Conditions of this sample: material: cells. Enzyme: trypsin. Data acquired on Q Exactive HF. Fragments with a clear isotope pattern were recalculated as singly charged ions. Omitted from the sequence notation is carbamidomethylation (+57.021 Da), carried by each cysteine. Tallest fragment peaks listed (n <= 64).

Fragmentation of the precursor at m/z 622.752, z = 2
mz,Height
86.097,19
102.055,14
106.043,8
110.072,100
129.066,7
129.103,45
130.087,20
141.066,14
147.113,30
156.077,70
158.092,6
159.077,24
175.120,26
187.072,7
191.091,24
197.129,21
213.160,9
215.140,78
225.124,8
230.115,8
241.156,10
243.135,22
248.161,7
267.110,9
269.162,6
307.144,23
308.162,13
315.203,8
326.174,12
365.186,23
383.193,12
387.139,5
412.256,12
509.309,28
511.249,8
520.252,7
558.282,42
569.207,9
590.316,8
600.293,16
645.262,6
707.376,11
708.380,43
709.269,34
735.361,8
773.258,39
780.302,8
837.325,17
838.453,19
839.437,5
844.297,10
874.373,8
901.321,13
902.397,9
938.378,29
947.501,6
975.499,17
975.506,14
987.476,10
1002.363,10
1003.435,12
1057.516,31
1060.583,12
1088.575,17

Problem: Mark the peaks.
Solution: y1 +K (147.113), y2 +C (307.144), y4 +M[Oxidation]D (569.207), y6 +GM[Oxidation] (773.258), y6^2+ (387.139), y7 +A (844.297), y8 +G (901.321), y9 +T (1002.363), b2 +EL (243.135), b9 (938.378), y1-H2O (129.103), y1-NH3 (130.087), y6-CH4SO (709.269), y7-CH4SO (780.302), y8-CH4SO (837.325), b2-H2O (225.124), b3-H2O (326.174), b4-H2O (383.193), b6-H2O (511.249), a1 (102.055), a2 (215.140), internal TGA (230.115), immonium L/I (86.097)

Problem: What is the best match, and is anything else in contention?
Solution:
1. ELTGAGM[Oxidation]M[Oxidation]DCK 0.99

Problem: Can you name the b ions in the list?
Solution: b2 and b9.

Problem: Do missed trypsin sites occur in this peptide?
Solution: There are none.